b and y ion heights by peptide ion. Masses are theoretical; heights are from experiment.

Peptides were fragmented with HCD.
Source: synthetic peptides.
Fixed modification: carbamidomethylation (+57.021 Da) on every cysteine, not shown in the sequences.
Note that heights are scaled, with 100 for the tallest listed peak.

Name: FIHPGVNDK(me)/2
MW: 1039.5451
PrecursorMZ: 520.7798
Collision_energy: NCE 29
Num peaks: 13
161.1284 5 y1
261.1598 2 b2
276.1554 1 y2
322.1741 8 y6²⁺
390.1983 2 y3
390.7036 57 y7²⁺
398.2187 41 b3
447.2456 3 y8²⁺
489.2667 1 y4
546.2882 11 y5
643.3409 100 y6
780.3999 13 y7
880.4312 1 b8

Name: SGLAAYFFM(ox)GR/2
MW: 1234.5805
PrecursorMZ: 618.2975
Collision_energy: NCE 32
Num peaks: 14
145.0608 7 b2
175.1190 5 y1
232.1404 9 y2
258.1448 100 b3
329.1819 34 b4
379.1758 9 y3
400.2191 21 b5
418.6916 5 y6²⁺
526.2442 38 y4
563.2824 3 b6
673.3126 65 y5
836.3760 80 y6
907.4131 66 y7
978.4502 43 y8

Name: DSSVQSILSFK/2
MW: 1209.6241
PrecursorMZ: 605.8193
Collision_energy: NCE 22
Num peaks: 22
147.1128 7 y1
203.0663 15 b2
290.0983 11 b3
294.1812 9 y2
381.2133 34 y3
389.1667 21 b4
411.7396 6 y7²⁺
461.2738 8 y8²⁺
494.2973 21 y4
504.7899 19 y9²⁺
517.2253 11 b5
548.3058 3 y10²⁺
604.2573 4 b6
607.3813 9 y5
694.4134 50 y6
717.3414 4 b7
822.4720 100 y7
830.4254 9 b8
917.4575 2 b9
921.5404 21 y8
1008.5724 23 y9
1064.5259 1 b10

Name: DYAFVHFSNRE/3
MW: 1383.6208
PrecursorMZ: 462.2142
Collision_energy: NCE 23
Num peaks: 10
279.0975 11 b2
350.1347 2 b3
395.1855 13 y6²⁺
444.7198 10 y7²⁺
505.2365 3 y4
518.2540 23 y8²⁺
553.7725 100 y9²⁺
635.3042 2 y10²⁺
652.3049 6 y5
789.3638 3 y6

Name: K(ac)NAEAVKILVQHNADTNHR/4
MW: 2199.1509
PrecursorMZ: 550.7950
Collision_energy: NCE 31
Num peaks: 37
175.1190 29 y1
285.1557 35 b2
312.1779 6 y2
356.1928 18 b3
414.1914 13 y7²⁺
426.2208 5 y3
448.7636 13 b8²⁺
458.6015 6 b12³⁺
482.7208 51 y8²⁺
485.2354 26 b4
496.6158 17 b13³⁺
505.3057 4 b9²⁺
515.9464 23 y13³⁺
520.2949 5 b14³⁺
527.2685 49 y4
556.2726 29 b5
572.6482 13 y15³⁺
592.3197 6 b16³⁺
596.2843 50 y10²⁺
615.6624 20 y16³⁺
639.3414 53 y17³⁺
642.2954 40 y5
652.8264 100 y11²⁺
655.3409 38 b6
677.3557 72 y18³⁺
709.3684 89 y12²⁺
713.3325 67 y6
744.4201 6 b13²⁺
773.4158 44 y13²⁺
783.4359 5 b7
822.9501 16 y14²⁺
827.3754 66 y7
858.4686 19 y15²⁺
896.5200 6 b8
964.4344 26 y8
1092.4929 7 y9
1417.7295 4 y12

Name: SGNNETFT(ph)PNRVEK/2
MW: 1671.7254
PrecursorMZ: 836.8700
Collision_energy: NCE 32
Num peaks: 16
145.0608 3 b2
147.1128 11 y1
259.1037 8 b3
276.1554 10 y2
373.1466 10 b4
375.2238 8 y3
502.1892 19 b5
531.3250 8 y4
603.2369 5 b6
645.3679 6 y5
742.4206 100 y6
923.4346 6 y7
1070.5031 8 y8
1171.5507 13 y9
1298.5161 5 b11
1300.5933 4 y10